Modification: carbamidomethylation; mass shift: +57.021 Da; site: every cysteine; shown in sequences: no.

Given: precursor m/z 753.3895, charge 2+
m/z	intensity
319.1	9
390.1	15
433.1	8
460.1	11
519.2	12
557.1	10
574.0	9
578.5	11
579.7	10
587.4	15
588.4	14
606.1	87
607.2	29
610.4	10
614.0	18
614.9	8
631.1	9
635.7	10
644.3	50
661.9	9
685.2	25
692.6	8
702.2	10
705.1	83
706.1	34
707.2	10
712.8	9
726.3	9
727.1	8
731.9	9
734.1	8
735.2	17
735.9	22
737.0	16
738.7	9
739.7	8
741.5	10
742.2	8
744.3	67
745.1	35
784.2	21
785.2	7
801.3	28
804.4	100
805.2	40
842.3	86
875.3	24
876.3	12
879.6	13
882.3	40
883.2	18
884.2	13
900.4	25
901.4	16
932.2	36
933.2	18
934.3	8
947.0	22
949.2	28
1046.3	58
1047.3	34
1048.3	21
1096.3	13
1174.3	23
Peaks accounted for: y3 319.1 | y4 390.1 | b4 460.1 | y5 519.2 | b5-17 557.1 | y6 606.1 | y6 M+1 607.2 | b6-17 614.0 | b6-17 M+1 614.9 | b6 631.1 | y13^2+ 644.3 | b7-17 685.2 | b7 702.2 | y7 705.1 | y7 M+1 706.1 | prec-18^2+ 744.3 | b8-17 784.2 | b8-17 M+1 785.2 | b8 801.3 | y8 804.4 | y9 875.3 | y9 M+1 876.3 | b9-18 882.3 | b9-18 M+1 883.2 | b9 900.4 | b9 M+1 901.4 | y10 932.2 | y10 M+1 933.2 | y11 1046.3 | y11 M+1 1047.3 | y12 1174.3
Plausible peptides: {"FALQNGAVVSEAGSR": "confident"}
PTMs: none
Formula: C64H104N20O22
Error: +0.7 ppm
Cleavages seen: 11 of 14
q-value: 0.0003
Source protein: Uncharacterized protein (KP509_03G026300, A0A8T2V4Z3)
Position in protein: 424-438
Protein's organism: Ceratopteris richardii
Observed mass: 1504.764 Da
Order taken from the database: F1-A2, G13-R15

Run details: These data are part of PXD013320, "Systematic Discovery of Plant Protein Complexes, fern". Biological source: Ceratopteris richardii. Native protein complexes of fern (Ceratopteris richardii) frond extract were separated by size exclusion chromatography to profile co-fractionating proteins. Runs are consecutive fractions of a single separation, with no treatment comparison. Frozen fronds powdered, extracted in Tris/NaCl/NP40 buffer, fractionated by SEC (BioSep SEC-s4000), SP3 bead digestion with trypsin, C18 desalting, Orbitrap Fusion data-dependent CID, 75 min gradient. The protein sample was treated with trypsin for digestion. Mass spectrometer used: Orbitrap Fusion. The fragment scans are low resolution (about ±0.5 m/z).